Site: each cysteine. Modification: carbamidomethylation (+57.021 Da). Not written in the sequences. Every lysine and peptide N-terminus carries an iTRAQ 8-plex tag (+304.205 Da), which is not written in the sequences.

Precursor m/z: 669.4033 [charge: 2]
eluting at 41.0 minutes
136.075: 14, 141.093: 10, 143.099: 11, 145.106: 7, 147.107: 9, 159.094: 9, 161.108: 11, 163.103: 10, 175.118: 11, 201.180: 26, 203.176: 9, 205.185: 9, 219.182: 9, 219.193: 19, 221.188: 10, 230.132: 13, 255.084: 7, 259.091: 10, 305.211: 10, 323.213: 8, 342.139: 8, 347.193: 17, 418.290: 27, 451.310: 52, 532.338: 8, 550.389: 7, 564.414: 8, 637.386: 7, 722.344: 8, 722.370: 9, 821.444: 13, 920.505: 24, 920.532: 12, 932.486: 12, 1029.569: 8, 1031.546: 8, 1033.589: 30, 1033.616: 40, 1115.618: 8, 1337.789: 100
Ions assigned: y1 = 175.118, y7 = 821.444, y8 = 920.532, b1 = 418.290, whole tag = 305.211
Ranking:
1. LVASVLFER (0.90)
Modifications: only the fixed ones; Calculated mass: 1336.8021 Da; Precursor error: -7.5 ppm; Cleavages seen: 3 of 8; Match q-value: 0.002; Precursor neutral mass: 1336.792 Da

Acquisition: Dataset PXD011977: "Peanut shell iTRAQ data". organism=Arachis hypogaea. Conditions of this sample: run type: fraction series; material: shell; extract: high-pH reversed-phase peptide fraction; itraq channels: mixed treatment conditions. The digest was prepared with trypsin. Which instrument? TripleTOF 5600.